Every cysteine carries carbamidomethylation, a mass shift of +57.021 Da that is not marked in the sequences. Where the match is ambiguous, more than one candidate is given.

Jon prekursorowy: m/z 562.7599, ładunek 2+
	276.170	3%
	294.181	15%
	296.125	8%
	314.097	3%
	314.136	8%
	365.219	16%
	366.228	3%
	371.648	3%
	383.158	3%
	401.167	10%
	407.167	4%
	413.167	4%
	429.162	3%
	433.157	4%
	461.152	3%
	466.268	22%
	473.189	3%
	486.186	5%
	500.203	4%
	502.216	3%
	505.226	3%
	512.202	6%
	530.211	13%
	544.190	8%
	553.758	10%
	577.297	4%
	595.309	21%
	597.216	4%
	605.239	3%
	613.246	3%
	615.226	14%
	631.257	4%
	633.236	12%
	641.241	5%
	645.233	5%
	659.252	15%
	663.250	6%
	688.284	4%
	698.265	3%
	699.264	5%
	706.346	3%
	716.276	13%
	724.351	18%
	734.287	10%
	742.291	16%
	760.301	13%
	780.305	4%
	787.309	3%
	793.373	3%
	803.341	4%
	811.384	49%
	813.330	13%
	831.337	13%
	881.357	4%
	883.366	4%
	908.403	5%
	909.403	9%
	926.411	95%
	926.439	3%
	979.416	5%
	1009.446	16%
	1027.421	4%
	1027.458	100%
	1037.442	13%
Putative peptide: PTDSEETAFK (0.99)
Monoisotopic mass: 1123.5033 Da; Bond coverage: 8 of 9; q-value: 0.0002; Observed mass: 1123.505 Da; Specificity: one end was not made by the enzyme
Fragment annotation: 276.170 y2-H2O, 294.181 y2, 296.125 b3-H2O, 314.136 b3, 365.219 y3, 383.158 b4-H2O, 401.167 b4, 433.157 int(TDSE), 461.152 int(DSEE), 466.268 y4, 502.216 a5, 505.226 y9-H2O 2+, 512.202 b5-H2O, 530.211 b5, 553.758 precursor-H2O 2+, 577.297 y5-H2O, 595.309 y5, 631.257 a6, 641.241 b6-H2O, 659.252 b6, 706.346 y6-H2O, 724.351 y6, 742.291 b7-H2O, 760.301 b7, 793.373 y7-H2O, 803.341 a8, 811.384 y7, 813.330 b8-H2O, 831.337 b8, 908.403 y8-H2O, 926.411 y8, 1009.446 y9-H2O, 1027.458 y9

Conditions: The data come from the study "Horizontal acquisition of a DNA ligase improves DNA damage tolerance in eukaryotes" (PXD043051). Source organism: Adineta vaga. Sample details: material: whole animal soluble protein extract. Peptides were produced with trypsin as the protease. The experiment used timsTOF Pro as its mass spectrometer.